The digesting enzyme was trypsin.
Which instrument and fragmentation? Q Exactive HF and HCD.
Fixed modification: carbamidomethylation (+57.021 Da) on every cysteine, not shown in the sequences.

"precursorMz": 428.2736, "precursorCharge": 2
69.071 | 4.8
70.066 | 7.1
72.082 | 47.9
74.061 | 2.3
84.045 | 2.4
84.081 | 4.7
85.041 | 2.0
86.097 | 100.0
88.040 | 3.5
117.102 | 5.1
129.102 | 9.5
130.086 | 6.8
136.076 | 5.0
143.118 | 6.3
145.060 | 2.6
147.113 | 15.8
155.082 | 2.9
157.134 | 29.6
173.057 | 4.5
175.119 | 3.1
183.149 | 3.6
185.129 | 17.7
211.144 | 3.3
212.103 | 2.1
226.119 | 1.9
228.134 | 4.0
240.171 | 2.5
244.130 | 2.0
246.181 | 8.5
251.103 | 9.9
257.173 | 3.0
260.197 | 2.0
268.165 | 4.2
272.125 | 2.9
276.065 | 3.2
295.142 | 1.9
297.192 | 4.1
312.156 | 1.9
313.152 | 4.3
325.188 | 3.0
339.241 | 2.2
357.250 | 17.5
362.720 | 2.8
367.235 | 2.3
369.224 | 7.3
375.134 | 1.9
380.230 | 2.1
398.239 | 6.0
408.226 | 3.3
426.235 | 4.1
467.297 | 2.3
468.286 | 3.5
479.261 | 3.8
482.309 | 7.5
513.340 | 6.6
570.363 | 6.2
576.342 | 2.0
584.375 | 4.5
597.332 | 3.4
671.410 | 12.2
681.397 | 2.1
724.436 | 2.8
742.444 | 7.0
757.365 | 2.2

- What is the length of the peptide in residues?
  Residue count: 9.

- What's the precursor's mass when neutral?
  Applying (m/z − 1.00728) × 2 yields 854.533 Da.

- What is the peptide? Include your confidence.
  {"IATGPGIVK": "99%"}

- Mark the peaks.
  immonium P = 70.066 | immonium V = 72.082 | immonium T = 74.061 | immonium K-NH3 = 84.081 | immonium L/I = 86.097 | y1-H2O = 129.102 | y1-NH3 = 130.086 | y1 = 147.113 | internal GP = 155.082 | a2 = 157.134 | b2 = 185.129 | internal GPG = 212.103 | y2 = 246.181 | y5 2+ = 257.173 | b3-H2O = 268.165 | internal TGPG = 313.152 | b4-H2O = 325.188 | y8-H2O 2+ = 362.720 | internal PGIV = 367.235 | b6-H2O = 479.261 | y5 = 513.340 | y6 = 570.363 | y7 = 671.410 | y8-H2O = 724.436 | y8 = 742.444

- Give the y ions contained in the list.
  y1, y2, y5, y6, y7 and y8.